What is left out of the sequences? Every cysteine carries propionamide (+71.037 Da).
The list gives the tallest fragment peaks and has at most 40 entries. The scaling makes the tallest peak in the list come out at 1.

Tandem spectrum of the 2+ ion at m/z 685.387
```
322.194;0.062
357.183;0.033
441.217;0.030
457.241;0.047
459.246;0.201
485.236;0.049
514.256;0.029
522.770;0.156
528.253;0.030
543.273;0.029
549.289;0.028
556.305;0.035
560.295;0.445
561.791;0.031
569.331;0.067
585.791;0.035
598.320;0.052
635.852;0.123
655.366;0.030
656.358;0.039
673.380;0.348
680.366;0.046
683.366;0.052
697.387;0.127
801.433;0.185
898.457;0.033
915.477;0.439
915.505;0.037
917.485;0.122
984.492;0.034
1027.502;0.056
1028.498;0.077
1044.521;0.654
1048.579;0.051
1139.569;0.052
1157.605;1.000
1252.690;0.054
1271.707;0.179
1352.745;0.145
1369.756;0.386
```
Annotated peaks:
NQIT internal: 457.24
y3: 459.25
LENQ internal: 485.24
y8-NH3^2: 514.26
y8^2: 522.77
y4-NH3: 543.27
y4: 560.30
b5: 569.33
b10^2: 598.32
y10^2: 635.85
y5-H2O: 655.37
y5-NH3: 656.36
y5: 673.38
b6-NH3: 680.37
b6: 697.39
y6: 801.43
y7-NH3: 898.46
y7: 915.48
y8-NH3: 1027.50
y8: 1044.52
b9: 1048.58
y9: 1157.61
y10-H2O: 1252.69
p: 1369.76
Possible sequences:
1. VLLENQITHFR, very strong
Molecular formula: C62H100N18O17
Calculated mass: 1368.7514 Da
Explained intensity: 83%
Bonds covered: 10 of 10
Source protein: Calcium-dependent secretion activator 1 (CADPS, Q9ULU8)
Protein's organism: Homo sapiens
Measured neutral mass: 1368.759 Da

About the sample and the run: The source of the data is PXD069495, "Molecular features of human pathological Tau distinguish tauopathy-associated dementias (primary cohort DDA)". In terms of species, the sample is from Homo sapiens. The proteins had been digested by trypsin. Mass spectrometer used: timsTOF Pro.